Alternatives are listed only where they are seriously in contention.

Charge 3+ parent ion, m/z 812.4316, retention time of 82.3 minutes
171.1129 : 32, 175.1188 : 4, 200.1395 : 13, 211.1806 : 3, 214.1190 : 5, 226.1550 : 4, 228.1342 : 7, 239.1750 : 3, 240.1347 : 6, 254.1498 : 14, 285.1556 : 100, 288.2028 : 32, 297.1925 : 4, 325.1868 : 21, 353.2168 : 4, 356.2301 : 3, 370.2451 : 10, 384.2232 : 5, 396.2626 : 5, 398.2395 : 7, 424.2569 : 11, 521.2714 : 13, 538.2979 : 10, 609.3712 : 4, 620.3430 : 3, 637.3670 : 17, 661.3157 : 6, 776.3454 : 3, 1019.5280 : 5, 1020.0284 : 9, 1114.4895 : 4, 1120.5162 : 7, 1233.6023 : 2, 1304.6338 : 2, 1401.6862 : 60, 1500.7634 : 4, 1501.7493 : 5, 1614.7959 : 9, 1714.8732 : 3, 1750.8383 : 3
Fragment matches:
175.12 y1
288.20 y2
661.32 y5
776.35 y6
1120.52 y9
1233.60 y10
1304.63 y11
1401.69 y12
1500.76 y13
1614.80 y14
1019.53 y19++
171.11 b2
285.16 b3
398.24 b4
370.25 a4
200.14 internal-IN-CO
214.12 internal-VN
228.13 internal-IN
254.15 internal-PGV
325.19 internal-NLP
384.22 internal-VAVN
424.26 internal-PGVAV
538.30 internal-PGVAVN
1020.03 y19++ isotope
Rank 1: GINLPGVAVNVPALSEKDEEDLR (0.99)
Modified residues: none; Monoisotopic mass: 2434.2704 Da; Precursor mass error: +1.1 ppm; Share of listed intensity explained: 82%; Bonds covered: 13 of 22; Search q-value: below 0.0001; Neutral mass: 2434.273 Da; Order taken from the database: G1-I2, P5-V9, S15-K17, E19-D21

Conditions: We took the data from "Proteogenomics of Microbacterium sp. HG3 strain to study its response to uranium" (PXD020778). The sample material stems from Microbacterium sp. The sample: strain: HG3. Digest: trypsin. Data acquired on Q Exactive HF.